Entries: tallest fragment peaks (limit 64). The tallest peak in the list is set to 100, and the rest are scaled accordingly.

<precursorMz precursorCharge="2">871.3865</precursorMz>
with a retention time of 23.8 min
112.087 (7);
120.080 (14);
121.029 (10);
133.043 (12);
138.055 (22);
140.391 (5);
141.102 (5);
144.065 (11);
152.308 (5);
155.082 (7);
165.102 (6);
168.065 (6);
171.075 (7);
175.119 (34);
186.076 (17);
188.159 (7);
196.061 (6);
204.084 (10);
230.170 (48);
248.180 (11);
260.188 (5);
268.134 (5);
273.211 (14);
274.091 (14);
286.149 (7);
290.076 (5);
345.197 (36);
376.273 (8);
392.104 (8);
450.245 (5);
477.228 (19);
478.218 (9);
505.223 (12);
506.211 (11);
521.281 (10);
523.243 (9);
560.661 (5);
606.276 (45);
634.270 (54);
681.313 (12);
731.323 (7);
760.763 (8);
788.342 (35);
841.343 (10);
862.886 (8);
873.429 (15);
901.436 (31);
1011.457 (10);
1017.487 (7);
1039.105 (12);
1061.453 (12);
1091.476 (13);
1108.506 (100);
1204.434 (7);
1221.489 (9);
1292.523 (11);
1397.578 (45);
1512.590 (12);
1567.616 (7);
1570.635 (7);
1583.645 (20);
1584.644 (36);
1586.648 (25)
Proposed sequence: [TMT6plex]-DC[Carbamidomethyl]Q[Deamidated]PGLC[Carbamidomethyl]C[Carbamidomethyl]AFQR [firm, 99%]
Modified residues: a TMT 6/10/11-plex tag on the N-terminus, carbamidomethylation on C2, deamidation on Q3, carbamidomethylation on C7 and carbamidomethylation on C8
Calculated mass: 1740.7585 Da
Share of listed intensity explained: 63%
Backbone bonds with an ion: 10 of 11
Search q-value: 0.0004
From protein: Dickkopf-related protein 3 (DKK3, Q9UBP4)
Protein's organism: Homo sapiens
Residues whose order the peaks leave open: F10-Q11
Assigned peaks:
112.087 (7) "immonium R-NH3";
120.080 (14) "immonium F";
121.029 (10) "none";
133.043 (12) "immonium C(cam)";
138.055 (22) "none";
140.391 (5) "none";
141.102 (5) "none";
144.065 (11) "none";
152.308 (5) "none";
155.082 (7) "int PG";
165.102 (6) "none";
168.065 (6) "none";
171.075 (7) "none";
175.119 (34) "y1";
186.076 (17) "none";
188.159 (7) "none";
196.061 (6) "none";
204.084 (10) "none";
230.170 (48) "cleaved tag";
248.180 (11) "none";
260.188 (5) "none";
268.134 (5) "none";
273.211 (14) "none";
274.091 (14) "none";
286.149 (7) "y2-NH3";
290.076 (5) "none";
345.197 (36) "b1";
376.273 (8) "none";
392.104 (8) "int C[Carbamidomethyl]C[Carbamidomethyl]A";
450.245 (5) "y3";
477.228 (19) "a2";
478.218 (9) "none";
505.223 (12) "b2";
506.211 (11) "none";
521.281 (10) "y4";
523.243 (9) "none";
560.661 (5) "none";
606.276 (45) "a3";
634.270 (54) "b3";
681.313 (12) "y5";
731.323 (7) "b4";
760.763 (8) "none";
788.342 (35) "b5";
841.343 (10) "y6";
862.886 (8) "none";
873.429 (15) "a6";
901.436 (31) "b6";
1011.457 (10) "y8";
1017.487 (7) "none";
1039.105 (12) "none";
1061.453 (12) "b7";
1091.476 (13) "y9-NH3";
1108.506 (100) "y9";
1204.434 (7) "none";
1221.489 (9) "b8";
1292.523 (11) "b9";
1397.578 (45) "y11";
1512.590 (12) "none";
1567.616 (7) "none";
1570.635 (7) "none";
1583.645 (20) "none";
1584.644 (36) "none";
1586.648 (25) "none"

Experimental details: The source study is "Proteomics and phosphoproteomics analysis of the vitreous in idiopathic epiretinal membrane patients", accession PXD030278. Organism(s): Homo sapiens. Sample details: material: vitreous humor. Protease used: trypsin. The fragmentation method was HCD, and the measurements were made on Orbitrap Exploris 480.